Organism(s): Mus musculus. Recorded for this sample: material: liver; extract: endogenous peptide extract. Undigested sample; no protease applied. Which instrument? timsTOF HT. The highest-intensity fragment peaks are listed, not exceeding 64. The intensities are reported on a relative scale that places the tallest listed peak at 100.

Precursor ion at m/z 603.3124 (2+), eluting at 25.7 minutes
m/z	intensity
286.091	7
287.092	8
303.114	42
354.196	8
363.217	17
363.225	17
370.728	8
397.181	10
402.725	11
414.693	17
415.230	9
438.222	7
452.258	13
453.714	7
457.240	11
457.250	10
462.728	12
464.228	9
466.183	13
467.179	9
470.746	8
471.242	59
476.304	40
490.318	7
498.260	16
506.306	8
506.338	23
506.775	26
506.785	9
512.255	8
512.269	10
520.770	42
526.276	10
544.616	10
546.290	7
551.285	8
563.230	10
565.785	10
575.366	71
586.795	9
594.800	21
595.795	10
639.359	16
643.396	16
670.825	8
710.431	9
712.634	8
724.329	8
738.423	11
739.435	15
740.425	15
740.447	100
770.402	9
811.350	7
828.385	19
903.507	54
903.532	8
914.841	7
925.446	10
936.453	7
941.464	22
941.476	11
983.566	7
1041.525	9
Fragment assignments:
ion	m/z
y4	506.338
y5	643.396
y6	740.447
y6++	370.728
y7	903.507
y7++	452.258
y9++	546.290
b3	303.114
b4	466.183
b5	563.230
b7	828.385
b7++	414.693
b8	941.464
b8++	471.242
b9++	520.770
b3-NH3	286.091
b7-NH3	811.350
b8-NH3++	462.728
b9-NH3++	512.255
p-NH3++	594.800
PHK internal	363.217
YPHK internal	526.276
PHKLV internal	575.366
Shortlist:
1. NGMYPHKLVF, probability 0.99
Formula: C57H84N14O13S
Theoretical neutral mass: 1204.6063 Da
Error: +3.3 ppm
Matched intensity: 57%
Backbone bonds with an ion: 8 of 9
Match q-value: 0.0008
Source protein: Large ribosomal subunit protein eL6 (Rpl6, P47911)
Species: Mus musculus
Residues the ladder does not order: G2-M3